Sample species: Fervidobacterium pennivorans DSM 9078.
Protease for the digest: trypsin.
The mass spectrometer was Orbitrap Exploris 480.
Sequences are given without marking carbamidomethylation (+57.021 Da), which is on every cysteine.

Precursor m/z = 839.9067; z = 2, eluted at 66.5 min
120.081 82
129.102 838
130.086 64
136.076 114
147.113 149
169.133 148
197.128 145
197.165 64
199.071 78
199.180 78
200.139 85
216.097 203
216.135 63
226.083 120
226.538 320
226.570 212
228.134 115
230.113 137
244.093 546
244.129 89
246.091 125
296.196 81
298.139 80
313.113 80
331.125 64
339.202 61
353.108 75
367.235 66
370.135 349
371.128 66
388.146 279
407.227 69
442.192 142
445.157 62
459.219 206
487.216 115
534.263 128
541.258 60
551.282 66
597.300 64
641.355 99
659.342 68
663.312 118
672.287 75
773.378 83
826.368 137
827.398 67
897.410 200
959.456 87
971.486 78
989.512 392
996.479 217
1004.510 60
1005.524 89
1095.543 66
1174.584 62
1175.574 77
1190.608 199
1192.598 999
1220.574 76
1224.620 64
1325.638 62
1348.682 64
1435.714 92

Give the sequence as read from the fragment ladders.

Precursor record: m/z 839.9067 | charge 2+ | neutral mass 1677.799 Da.

The y ladder begins at 19.018 (water plus a proton) and is read from the C-terminus:
y1 147.113: +128.095 = K
y 534.263: +387.150 = residues left unassigned
y 663.312: +129.049 = E
y 826.368: +163.056 = Y
y 897.410: +71.042 = A
y 996.479: +99.069 = V
y 1095.543: +99.064 = V
y 1192.598: +97.055 = P
y 1348.682: +156.084 = possibly R, or G + V (order not shown)
y 1435.714: +87.032 = S
Last y -> MH+ (whole peptide): 243.09 = possibly D + Q, or E + N, or G + W (order not shown)

Reading the b ions from the N-terminus, with a proton (1.007) as the start:
b2 244.093: +243.086 = possibly D + Q, or E + N, or G + W (order not shown)
b3 331.125: +87.032 = S
b4 388.146: +57.021 = G
b5 487.216: +99.070 = V

The steps fix <gap 243.086>SGVPVVAYE<gap 387.150>K, where a mass stands for residues that they leave open.

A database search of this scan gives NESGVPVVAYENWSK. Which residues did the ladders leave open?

Gap 243.086 -> NE (243.086)
Gap 387.150 -> NWS (387.154)
The whole peptide comes to 1677.800 Da, against 1677.799 measured.

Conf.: very high
Peak labels: 129.10 is y1-18; 130.09 is y1-17; 136.08 is immonium Y; 147.11 is y1; 169.13 is int. VP-28; 197.13 is int. VP; 216.10 is a2; 216.14 is y2-18; 226.08 is b2-18; 244.09 is b2; 244.13 is int. SGV; 296.20 is int. VPV; 313.11 is b3-18; 331.13 is b3; 367.24 is int. PVVA; 370.14 is b4-18; 388.15 is b4; 459.22 is a5; 487.22 is b5; 534.26 is y4; 659.34 is int. PVVAYE; 663.31 is y5; 826.37 is y6; 897.41 is y7; 996.48 is y8; 1095.54 is y9; 1174.58 is y10-18; 1175.57 is y10-17; 1192.60 is y10; 1348.68 is y12; 1435.71 is y13